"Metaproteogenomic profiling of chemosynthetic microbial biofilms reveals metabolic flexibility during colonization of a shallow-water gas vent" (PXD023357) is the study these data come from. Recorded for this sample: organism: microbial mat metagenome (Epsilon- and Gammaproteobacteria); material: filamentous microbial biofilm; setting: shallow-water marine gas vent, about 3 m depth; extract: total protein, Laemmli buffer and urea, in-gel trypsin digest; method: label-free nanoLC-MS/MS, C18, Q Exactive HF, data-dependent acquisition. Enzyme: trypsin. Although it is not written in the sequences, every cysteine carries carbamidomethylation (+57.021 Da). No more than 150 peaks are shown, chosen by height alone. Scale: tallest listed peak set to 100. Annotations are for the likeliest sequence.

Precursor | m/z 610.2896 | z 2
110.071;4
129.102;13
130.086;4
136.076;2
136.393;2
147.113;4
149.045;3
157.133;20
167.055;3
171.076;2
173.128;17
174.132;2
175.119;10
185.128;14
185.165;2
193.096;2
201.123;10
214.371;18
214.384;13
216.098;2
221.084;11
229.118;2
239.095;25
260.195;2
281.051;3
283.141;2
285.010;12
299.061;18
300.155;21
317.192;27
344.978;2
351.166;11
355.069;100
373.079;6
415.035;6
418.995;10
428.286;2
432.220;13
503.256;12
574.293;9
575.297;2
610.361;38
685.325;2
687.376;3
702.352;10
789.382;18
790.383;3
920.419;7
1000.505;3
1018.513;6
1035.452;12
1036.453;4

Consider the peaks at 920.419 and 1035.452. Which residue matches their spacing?
Observed difference: 115.033. Matching residue: aspartate (D). Residue mass: 115.027.

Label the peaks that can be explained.
317.19 [y3]; 300.16 [b3]; 157.13 [a2]; 789.38 [y8]; 185.13 [b2]; 432.22 [y4]; 1035.45 [y10]; 503.26 [y5]; 175.12 [y1]; 702.35 [y7]; 574.29 [y6]; 920.42 [y9]; 1036.45 [y10 isotope]; 790.38 [y8 isotope]; 685.33 [y7-NH3]; 575.30 [y6 isotope]

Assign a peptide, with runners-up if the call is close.
ALDMSQAAN[+0.9840]AAR [secure]